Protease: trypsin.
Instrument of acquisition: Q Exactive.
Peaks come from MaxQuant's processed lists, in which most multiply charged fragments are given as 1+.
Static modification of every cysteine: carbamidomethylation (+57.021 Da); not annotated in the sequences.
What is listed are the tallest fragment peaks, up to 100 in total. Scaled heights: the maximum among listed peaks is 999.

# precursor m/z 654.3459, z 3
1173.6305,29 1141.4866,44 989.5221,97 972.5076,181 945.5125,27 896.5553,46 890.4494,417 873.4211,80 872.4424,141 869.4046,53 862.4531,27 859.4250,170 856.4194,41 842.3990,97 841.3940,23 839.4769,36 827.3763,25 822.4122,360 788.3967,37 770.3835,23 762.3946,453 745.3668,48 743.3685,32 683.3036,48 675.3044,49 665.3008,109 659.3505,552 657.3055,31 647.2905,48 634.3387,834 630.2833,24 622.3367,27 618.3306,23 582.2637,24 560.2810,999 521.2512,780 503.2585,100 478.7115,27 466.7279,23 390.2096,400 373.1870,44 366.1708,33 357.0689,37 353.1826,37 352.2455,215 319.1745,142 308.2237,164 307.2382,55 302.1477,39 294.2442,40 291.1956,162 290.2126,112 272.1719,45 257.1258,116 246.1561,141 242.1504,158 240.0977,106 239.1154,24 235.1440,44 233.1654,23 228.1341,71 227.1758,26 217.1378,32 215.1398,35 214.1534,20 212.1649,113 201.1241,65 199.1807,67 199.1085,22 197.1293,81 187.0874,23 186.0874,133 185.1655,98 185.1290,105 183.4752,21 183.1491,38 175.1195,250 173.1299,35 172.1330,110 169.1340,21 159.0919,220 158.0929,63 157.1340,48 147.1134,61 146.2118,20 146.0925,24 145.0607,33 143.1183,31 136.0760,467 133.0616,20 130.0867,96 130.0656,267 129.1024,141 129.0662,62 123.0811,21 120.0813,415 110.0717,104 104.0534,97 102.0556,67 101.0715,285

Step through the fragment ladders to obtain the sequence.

The precursor appears at m/z 654.3459 with charge 3+; its neutral mass is 1960.016 Da.

Stepping through the y ions from the C-terminus, beginning from water plus a proton (19.018):
y1 175.1195: +156.1017 = R
y3 319.1745: +144.0550 = a gap that could be G + S
y4 390.2096: +71.0351 = A
y5 521.2512: +131.0416 = M
y6 634.3387: +113.0875 = L/I
y7 762.3946: +128.0559 = Q
y8 890.4494: +128.0548 = Q
y9 989.5221: +99.0727 = V
y11 1173.6305: +184.1084 = a gap that could be A + L/I
Step from the last y ion to MH+: 787.39 = a gap (residues unknown)

Here is the b series, read from the N-terminus and starting from a proton (1.007):
b? 129.0662: +128.0589 = a gap that could be Q, or A + G
b? 242.1504: +113.0842 = L/I
b? 560.2810: +318.1306 = a gap (residues unknown)
b? 675.3044: +115.0234 = D
b? 788.3967: +113.0923 = L/I
b? 859.4250: +71.0283 = A
b? 972.5076: +113.0826 = L/I

These steps get as far as <128.0589>L<318.1306>DLALVQQLMA<144.0550>R, leaving the gaps open. Each L may be isoleucine.

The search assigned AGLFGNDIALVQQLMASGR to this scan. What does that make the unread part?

Gap 128.0589 -> AG (128.059)
Gap 318.1306 -> FGN (318.133)
Gap 144.0550 -> SG (144.053)
Peptide mass: 1960.020 Da (calculated).

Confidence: 99%
Annotation:
mz,ion
101.0715,a2
104.0534,imm M
120.0813,imm F
129.0662,b2
145.0607,int(SG)
157.1340,int(IA-CO)
158.0929,y1-NH3
175.1195,y1
185.1290,int(IA)
214.1534,a3
228.1341,int(VQ)
242.1504,b3
257.1258,int(QQ)
302.1477,y3-NH3
319.1745,y3
373.1870,y4-NH3
390.2096,y4
521.2512,y5
560.2810,b6
634.3387,y6
657.3055,b7-H2O
675.3044,b7
745.3668,y7-NH3
762.3946,y7
770.3835,b8-H2O
788.3967,b8
842.3990,b9-NH3
859.4250,b9
872.4424,y8-H2O
873.4211,y8-NH3
890.4494,y8
945.5125,y18 2+
972.5076,b10
989.5221,y9
1173.6305,y11